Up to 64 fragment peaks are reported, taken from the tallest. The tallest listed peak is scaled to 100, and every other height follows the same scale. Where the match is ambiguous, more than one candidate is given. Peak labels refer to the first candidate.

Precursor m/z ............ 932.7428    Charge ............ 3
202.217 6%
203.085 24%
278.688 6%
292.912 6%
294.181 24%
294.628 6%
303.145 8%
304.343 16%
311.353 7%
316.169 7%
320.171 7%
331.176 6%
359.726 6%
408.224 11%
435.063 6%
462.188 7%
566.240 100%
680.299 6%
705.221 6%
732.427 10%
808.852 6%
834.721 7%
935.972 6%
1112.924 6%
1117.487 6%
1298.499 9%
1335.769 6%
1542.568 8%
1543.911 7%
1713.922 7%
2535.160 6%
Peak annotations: y2 = 294.181 | y3 = 408.224 | b2 = 320.171 | b4 = 566.240 | b10 = 1298.499 | b12 = 1542.568 | b2-NH3 = 303.145
Sequence: YRMDPDEEFDEDSLRDFVENFK
Estimated confidence: fairly confident, 90%
Mods: none
Calculated mass: 2795.2021 Da
Error: +1.6 ppm
Matched intensity: 48%
Neutral mass: 2795.207 Da

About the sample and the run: Protease for the digest: trypsin. Acquisition instrument: Q Exactive.